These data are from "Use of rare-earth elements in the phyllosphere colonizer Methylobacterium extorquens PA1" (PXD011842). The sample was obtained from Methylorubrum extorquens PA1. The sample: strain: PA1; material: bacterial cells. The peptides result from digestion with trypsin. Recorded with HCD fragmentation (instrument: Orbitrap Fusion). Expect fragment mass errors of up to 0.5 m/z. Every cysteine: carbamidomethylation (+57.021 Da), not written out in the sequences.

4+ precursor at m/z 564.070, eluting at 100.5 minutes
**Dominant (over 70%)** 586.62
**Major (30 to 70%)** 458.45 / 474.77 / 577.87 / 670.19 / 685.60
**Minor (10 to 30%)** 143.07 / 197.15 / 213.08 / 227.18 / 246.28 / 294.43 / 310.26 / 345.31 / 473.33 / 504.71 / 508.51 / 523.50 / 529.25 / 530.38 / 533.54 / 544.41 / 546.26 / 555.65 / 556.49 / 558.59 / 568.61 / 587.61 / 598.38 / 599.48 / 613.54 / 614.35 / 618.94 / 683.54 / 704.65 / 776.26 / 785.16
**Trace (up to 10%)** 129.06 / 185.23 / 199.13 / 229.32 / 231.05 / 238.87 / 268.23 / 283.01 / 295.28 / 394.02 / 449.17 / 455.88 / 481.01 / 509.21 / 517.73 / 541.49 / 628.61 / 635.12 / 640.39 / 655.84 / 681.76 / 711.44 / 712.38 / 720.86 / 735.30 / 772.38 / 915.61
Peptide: GDKGDANKALIAALTEVGALVAR
Confidence in the match: secure, 99%
Mods: none
Elemental formula: C97H169N29O32
Intensity explained: 45%
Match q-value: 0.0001
Source protein: Isoleucine--tRNA ligase (ileS, A0A2N9AS43)
Organism: Methylorubrum extorquens
Precursor neutral mass: 2252.251 Da
Order not shown by the fragments: G1-D5, N7-K8, A9-A12, G18-A19, A22-R23
Peak identities:
229.32: y2-NH3
246.28: y2
345.31: y3
394.02: b8++
458.45: y4
473.33: b5
481.01: b15+++
533.54: b11-H2O++
541.49: y11-H2O++
544.41: b6
577.87: b12++
586.62: y6
587.61: y6 13C
613.54: b13++
640.39: b7-H2O
670.19: b14++
685.60: y7
785.16: b16++
915.61: y9